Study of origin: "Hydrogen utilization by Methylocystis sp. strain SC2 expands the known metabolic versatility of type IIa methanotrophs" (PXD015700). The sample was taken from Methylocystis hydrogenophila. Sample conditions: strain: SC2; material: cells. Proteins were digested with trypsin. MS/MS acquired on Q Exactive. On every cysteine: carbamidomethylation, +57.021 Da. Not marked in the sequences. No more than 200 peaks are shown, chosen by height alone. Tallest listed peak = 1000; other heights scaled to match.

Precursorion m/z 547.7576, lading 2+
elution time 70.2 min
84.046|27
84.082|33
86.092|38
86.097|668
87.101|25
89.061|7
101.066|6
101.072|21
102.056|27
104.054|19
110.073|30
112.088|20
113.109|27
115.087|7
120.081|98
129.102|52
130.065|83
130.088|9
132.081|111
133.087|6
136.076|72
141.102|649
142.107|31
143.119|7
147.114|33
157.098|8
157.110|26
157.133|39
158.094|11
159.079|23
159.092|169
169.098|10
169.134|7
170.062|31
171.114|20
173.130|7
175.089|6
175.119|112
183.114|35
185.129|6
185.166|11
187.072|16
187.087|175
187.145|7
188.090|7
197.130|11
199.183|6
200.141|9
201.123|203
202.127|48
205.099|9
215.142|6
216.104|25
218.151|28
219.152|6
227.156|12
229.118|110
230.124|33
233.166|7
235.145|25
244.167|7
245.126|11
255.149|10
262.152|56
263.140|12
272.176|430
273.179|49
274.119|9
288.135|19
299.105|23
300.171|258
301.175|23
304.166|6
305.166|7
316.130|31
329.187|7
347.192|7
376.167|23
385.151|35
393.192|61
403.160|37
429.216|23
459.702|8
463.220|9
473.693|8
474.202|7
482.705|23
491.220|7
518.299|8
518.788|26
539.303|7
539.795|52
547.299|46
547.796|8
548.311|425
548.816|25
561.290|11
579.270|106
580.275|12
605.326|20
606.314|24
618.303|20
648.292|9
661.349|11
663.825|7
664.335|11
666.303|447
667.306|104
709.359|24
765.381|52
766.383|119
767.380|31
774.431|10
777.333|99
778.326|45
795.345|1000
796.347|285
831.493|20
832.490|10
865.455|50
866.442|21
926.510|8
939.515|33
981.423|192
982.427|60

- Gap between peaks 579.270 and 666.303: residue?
  The difference is 87.033, which corresponds to serine (S), residue mass 87.032.

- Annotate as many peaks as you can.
  175.12 y1, 262.15 y2, 393.19 y3, 579.27 y4, 666.30 y5, 795.35 y6, 981.42 y7, 491.22 y7(2+), 300.17 b2, 429.22 b3, 157.11 y1-18, 158.09 y1-17, 245.13 y2-17, 376.17 y3-17, 648.29 y5-18, 777.33 y6-18, 778.33 y6-17, 482.71 y7-17(2+), 272.18 a2, 274.12 internal-SW, 288.14 internal-WE-28, 316.13 internal-WE, 385.15 internal-WES-18, 403.16 internal-WES, 86.10 L/I immonium, 102.06 E immonium, 104.05 M immonium, 112.09 R-17 immonium, 159.09 W immonium, 87.10 L/I immonium iso1, 273.18 a2 iso1, 301.18 b2 iso1, 580.28 y4 iso1, 667.31 y5 iso1, 796.35 y6 iso1, 982.43 y7 iso1

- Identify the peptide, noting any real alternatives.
  1) LWESWMSR, confident

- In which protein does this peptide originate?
  Tyrosinase family protein (F7D13_00450, A0ABX6ECD1, Methylocystis rosea), residues 264 to 271; it is shared, with other genes numbering 1.